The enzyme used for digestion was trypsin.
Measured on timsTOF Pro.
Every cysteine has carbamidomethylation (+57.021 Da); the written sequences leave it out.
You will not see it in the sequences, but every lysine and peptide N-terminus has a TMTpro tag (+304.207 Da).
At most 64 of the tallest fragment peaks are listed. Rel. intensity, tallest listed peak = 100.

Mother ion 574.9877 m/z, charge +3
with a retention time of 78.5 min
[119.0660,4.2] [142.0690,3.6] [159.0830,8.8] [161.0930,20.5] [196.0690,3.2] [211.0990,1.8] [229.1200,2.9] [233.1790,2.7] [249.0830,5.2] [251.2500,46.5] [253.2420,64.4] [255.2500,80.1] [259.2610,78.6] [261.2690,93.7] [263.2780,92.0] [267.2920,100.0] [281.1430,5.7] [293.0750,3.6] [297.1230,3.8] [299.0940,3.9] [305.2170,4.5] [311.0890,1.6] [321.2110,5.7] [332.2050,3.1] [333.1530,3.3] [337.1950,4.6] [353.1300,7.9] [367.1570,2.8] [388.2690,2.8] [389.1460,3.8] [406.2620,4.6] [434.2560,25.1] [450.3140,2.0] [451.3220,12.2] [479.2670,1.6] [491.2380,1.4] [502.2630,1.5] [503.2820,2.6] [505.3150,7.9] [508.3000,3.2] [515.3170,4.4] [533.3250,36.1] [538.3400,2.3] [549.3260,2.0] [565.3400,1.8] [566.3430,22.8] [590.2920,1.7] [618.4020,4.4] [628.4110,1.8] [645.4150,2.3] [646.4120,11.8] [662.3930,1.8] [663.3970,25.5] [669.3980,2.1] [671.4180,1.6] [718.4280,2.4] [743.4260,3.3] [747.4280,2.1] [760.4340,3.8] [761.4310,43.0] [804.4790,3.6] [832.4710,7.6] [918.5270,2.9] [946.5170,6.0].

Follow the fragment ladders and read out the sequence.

Precursor (3+) at m/z 574.9877: neutral mass 1721.941 Da.

y ions read from the C-terminal end; the starting point is water plus a proton (19.018):
y1 451.3220: +432.3042 = K(+304.21)
y2 566.3430: +115.0210 = D
y3 663.3970: +97.0540 = P
From the last y ion to the intact peptide (MH+): 1059.55 = a stretch that the mass alone does not identify

From a start of one proton (1.007), the b ions read from the N-terminal end:
b1 434.2560: +433.2487 = E with the terminal +304.21
b2 533.3250: +99.0690 = V
b3 646.4120: +113.0870 = L/I
b4 761.4310: +115.0190 = D
b5 832.4710: +71.0400 = A
b6 946.5170: +114.0460 = N

Across the two ladders, b 946.5170 to the complement of y 663.3970: 114.04 = N

Result: EVLDANNPDK, 1721.945 Da (calculated). Note that the steps do not separate L from I.

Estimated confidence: confident, 99%
What each peak is: 332.2050 y3 2+; 406.2620 a1; 434.2560 b1; 451.3220 y1; 515.3170 b2-H2O; 533.3250 b2; 549.3260 y2-NH3; 566.3430 y2; 628.4110 b3-H2O; 646.4120 b3; 663.3970 y3; 743.4260 b4-H2O; 761.4310 b4; 804.4790 a5; 832.4710 b5; 946.5170 b6